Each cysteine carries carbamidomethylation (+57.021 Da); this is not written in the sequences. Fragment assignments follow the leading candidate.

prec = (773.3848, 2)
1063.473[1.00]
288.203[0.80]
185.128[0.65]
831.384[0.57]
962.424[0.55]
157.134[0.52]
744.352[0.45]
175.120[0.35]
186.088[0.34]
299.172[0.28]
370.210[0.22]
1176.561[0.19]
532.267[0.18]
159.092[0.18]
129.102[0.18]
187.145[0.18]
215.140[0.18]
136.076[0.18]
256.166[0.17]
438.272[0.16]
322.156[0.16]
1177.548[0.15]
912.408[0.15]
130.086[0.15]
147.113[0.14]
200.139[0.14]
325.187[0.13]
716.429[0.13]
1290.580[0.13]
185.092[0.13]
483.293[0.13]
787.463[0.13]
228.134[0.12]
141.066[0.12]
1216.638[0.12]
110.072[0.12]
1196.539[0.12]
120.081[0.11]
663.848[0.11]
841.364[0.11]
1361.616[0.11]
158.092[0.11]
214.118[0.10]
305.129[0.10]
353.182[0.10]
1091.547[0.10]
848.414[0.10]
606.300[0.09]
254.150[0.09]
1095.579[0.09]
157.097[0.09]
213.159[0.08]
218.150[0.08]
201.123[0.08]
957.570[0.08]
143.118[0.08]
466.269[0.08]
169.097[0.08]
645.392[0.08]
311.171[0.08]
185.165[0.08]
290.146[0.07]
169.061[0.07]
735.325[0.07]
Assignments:
int. SP-CO 157.097
a(2) 157.134
y(1)-NH3 158.092
y(1) 175.120
int. SP 185.092
b(2) 185.128
int. AN 186.088
int. LT-CO 187.145
int. NL-CO 200.139
int. LT 215.140
int. NL 228.134
b(3) 256.166
y(2) 288.203
int. LAN 299.172
b(4)-NH3 353.182
b(4) 370.210
b(5)-NH3 466.269
b(5) 483.293
y(4) 532.267
y(6) 744.352
y(7) 831.384
y(8) 962.424
y(9) 1063.473
y(10) 1176.561
Top candidate: ALANLTMSPDEDLR
Posterior probability: 0.99
Modified residues: none | Elemental formula: C64H108N18O24S | Calculated mass: 1544.7505 Da | Matched intensity: 63% | Bonds covered: 10 of 13
Probable second peptide in the scan: TTQGSDGLAALNSLAK, 2+, precursor 773.91. Ions: y(1) 147.113, y(2) 218.150, y(6) 645.392, y(7) 716.429, y(8) 787.463, y(10) 957.570

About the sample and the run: The protein sample was treated with trypsin for digestion. Method used for fragmentation: HCD.